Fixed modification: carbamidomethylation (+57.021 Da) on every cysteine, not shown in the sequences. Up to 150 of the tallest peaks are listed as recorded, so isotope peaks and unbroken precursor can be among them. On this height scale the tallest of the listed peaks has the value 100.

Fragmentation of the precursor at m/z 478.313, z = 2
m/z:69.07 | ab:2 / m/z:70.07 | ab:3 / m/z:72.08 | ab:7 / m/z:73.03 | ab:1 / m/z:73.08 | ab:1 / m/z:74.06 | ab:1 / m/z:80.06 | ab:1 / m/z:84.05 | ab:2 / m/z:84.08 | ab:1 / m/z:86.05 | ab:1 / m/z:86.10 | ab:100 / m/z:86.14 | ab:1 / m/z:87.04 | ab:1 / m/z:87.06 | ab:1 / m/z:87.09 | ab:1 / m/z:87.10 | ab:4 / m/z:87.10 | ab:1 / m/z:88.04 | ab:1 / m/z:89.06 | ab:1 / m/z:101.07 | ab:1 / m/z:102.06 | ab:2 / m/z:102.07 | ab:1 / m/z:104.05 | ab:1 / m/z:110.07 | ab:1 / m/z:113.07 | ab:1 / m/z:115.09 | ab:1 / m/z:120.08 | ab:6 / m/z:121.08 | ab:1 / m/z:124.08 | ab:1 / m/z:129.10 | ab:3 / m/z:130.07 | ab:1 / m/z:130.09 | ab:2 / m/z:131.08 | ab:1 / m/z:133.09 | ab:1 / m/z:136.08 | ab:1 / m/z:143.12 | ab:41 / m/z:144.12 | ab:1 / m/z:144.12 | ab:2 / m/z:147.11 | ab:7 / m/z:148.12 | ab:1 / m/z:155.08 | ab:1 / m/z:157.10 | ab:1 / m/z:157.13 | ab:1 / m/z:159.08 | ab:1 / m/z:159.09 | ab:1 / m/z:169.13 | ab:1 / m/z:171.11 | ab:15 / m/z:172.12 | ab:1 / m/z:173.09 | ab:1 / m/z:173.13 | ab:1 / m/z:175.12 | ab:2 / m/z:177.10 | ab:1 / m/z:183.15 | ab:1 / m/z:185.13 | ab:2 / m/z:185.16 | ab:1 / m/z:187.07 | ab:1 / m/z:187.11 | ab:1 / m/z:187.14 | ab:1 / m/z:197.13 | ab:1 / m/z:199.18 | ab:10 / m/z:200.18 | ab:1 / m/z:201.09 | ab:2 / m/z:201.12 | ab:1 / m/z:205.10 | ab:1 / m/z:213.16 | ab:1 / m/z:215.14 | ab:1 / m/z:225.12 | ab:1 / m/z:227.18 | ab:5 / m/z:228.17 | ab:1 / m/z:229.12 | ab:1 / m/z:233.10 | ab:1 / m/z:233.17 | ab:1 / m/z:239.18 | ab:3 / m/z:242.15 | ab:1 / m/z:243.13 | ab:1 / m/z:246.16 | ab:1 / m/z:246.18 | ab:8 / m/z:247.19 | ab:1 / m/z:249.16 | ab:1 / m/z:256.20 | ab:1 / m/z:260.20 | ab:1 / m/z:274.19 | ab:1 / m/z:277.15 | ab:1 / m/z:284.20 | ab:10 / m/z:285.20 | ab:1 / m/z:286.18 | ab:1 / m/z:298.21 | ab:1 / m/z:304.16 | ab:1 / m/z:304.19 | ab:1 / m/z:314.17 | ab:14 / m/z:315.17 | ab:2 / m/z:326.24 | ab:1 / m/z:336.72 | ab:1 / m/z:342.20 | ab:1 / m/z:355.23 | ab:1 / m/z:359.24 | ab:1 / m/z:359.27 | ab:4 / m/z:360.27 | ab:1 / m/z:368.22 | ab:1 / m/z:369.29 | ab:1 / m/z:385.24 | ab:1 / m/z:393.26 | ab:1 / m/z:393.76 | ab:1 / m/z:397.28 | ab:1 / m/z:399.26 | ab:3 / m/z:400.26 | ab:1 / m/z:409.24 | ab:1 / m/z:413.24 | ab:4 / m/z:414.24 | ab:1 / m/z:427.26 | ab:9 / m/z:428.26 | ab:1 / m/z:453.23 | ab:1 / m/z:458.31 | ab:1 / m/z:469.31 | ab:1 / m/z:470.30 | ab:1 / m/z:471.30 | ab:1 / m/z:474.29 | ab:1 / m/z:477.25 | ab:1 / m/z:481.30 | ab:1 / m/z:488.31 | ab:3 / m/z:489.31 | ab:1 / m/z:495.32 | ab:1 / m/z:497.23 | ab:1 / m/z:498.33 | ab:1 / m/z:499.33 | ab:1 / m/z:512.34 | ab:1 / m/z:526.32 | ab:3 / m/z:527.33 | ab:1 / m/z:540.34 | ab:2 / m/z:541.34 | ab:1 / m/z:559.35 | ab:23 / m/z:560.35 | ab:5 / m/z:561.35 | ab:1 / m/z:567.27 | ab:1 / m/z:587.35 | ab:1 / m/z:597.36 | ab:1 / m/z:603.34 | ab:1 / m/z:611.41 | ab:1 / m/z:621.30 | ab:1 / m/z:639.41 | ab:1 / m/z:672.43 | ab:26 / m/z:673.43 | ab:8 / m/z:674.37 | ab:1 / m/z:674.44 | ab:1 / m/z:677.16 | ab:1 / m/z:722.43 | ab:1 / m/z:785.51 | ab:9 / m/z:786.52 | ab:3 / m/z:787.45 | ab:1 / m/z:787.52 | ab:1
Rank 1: LAELGLIVK, secure
PTMs: none; Monoisotopic mass: 954.6114 Da; From protein: Probable extra-cytoplasmic solute receptor (H16_A3191, Q0K6V5); Protein's organism: Cupriavidus necator; Observed mass: 954.611 Da; Residues whose order the peaks leave open: L1-A2, G5-L6
Peaks accounted for: 147.11 (y(1)), 246.18 (y(2)), 359.27 (y(3)), 185.13 (b(2)), 314.17 (b(3)), 427.26 (b(4)), 597.36 (b(6)), 129.10 (y(1)-H2O), 130.09 (y(1)-NH3), 228.17 (y(2)-H2O), 512.34 (y(5)-NH3), 409.24 (b(4)-H2O), 157.13 (a(2)), 286.18 (a(3)), 399.26 (a(4)), 469.31 (p-H2O^2+), 143.12 (int LG-CO), 171.11 (int LG), 173.09 (int AE-CO), 185.16 (int IV-CO), 199.18 (int LI-CO), 201.09 (int AE), 213.16 (int IV), 215.14 (int EL-CO), 225.12 (int EL-H2O), 227.18 (int LI), 243.13 (int EL), 284.20 (int LGL), 326.24 (int LIV), 397.28 (int LGLI), 413.24 (int ELGL), 72.08 (imm. V), 84.05 (imm. E-H2O), 84.08 (imm. K-NH3), 86.10 (imm. L/I), 102.06 (imm. E), 73.08 (imm. V 13C), 144.12 (int LG-CO 13C), 148.12 (y(1) 13C), 172.12 (int LG 13C), 200.18 (int LI-CO 13C), 247.19 (y(2) 13C), 285.20 (int LGL 13C), 315.17 (b(3) 13C), 360.27 (y(3) 13C), 400.26 (a(4) 13C), 414.24 (int ELGL 13C), 428.26 (b(4) 13C)

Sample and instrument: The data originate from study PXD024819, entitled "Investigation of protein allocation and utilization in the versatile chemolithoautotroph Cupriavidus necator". Species of origin: Cupriavidus necator H16. The sample: strain: H16 (DSM 428); genome: GCA_000009285.2; material: whole cells; setting: chemostat steady state; medium: minimal medium, ammonium limitation (fructose carbon source); dilution rate: 0.25 per hour. The protease used was trypsin. Recorded with HCD fragmentation (instrument: Q Exactive HF).